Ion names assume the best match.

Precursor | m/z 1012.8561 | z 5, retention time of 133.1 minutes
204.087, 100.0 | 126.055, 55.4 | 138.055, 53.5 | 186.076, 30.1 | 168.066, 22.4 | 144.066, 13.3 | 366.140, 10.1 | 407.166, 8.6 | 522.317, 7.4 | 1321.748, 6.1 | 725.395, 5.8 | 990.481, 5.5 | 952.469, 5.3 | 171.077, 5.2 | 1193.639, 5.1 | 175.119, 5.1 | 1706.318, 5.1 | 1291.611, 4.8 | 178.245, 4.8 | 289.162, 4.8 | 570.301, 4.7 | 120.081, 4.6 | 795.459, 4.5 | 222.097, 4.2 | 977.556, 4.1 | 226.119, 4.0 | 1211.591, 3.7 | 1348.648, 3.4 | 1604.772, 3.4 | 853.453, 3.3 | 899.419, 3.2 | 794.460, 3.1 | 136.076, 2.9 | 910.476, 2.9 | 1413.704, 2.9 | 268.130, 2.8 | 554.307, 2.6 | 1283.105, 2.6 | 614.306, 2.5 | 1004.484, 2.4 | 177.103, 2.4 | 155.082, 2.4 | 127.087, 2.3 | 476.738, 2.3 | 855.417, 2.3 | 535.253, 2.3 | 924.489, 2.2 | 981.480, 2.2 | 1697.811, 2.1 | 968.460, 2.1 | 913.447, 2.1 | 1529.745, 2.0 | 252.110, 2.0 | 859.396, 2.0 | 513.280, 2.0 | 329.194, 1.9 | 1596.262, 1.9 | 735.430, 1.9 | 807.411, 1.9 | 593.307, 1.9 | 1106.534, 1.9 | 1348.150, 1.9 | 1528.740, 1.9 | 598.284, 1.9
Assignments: [(204.087, "ox HexNAc"), (138.055, "ox HexNAc fragment"), (186.076, "ox HexNAc-H2O"), (168.066, "ox HexNAc-2H2O"), (144.066, "ox HexNAc fragment"), (366.140, "ox HexHexNAc"), (522.317, "y4"), (175.119, "y1"), (1706.318, "Y1^2"), (1291.611, "y22^2"), (120.081, "imm. F"), (977.556, "y8"), (1211.591, "y21^2"), (1348.648, "y23^2+i"), (1604.772, "Y0^2"), (1413.704, "y12"), (268.130, "b3-17"), (1283.105, "y22-17^2"), (1529.745, "y13+i"), (735.430, "y6"), (1348.150, "y23^2"), (1528.740, "y13")]
Peptide candidates:
  INGTQIC[Carbamidomethyl]PNDLVAFHDFSSDLENVPHLR carrying about 1851 Da of N-glycan of unsettled composition, taking the precursor as the M+1 isotope peak: very likely, 90%

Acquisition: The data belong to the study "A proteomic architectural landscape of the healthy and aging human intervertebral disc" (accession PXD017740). Sample source (organism): Homo sapiens. Conditions of this sample: material: intervertebral disc; extract: 4M guanidine hydrochloride extract, tryptic peptides; fraction: high pH reversed-phase fraction 2. Proteolytic enzyme: trypsin. MS2 spectra: HCD, acquired on Orbitrap Fusion Lumos.